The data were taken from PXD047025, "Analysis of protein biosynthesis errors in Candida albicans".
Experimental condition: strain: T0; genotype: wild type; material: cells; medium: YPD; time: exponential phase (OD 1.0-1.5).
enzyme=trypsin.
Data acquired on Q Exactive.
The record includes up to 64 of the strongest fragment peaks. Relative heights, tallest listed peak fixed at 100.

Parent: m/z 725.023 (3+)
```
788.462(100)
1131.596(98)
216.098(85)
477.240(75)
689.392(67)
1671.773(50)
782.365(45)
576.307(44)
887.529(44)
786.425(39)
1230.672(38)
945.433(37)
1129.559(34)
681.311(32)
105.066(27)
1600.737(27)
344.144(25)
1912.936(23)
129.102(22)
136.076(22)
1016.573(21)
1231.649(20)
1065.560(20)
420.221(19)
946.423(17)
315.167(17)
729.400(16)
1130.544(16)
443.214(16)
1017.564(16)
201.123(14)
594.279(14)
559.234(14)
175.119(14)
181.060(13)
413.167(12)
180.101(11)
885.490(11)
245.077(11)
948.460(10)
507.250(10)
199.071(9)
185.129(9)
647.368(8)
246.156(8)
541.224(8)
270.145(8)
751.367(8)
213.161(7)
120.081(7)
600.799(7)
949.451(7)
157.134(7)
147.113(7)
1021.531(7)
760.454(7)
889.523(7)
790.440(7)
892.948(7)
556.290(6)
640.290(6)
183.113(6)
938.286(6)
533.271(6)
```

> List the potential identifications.
RLM[+15.9949]QLAGVEDVYTSSSGSTR
Confidence in the match: 99%

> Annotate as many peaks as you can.
175.119 y1+ | 420.221 y4+ | 507.250 y5+ | 594.279 y6+ | 681.311 y7+ | 782.365 y8+ | 945.433 y9+ | 729.400 b6+ | 786.425 b7+ | 885.490 b8+ | 1129.559 b10+ | 949.451 b18++ | 1065.560 b10-CH4SO+ | 556.290 b10-H2O++ | 344.144 int. VED | 443.214 int. VEDV | 136.076 immonium Y

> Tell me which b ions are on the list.
b6, b7, b8, b10 and b18.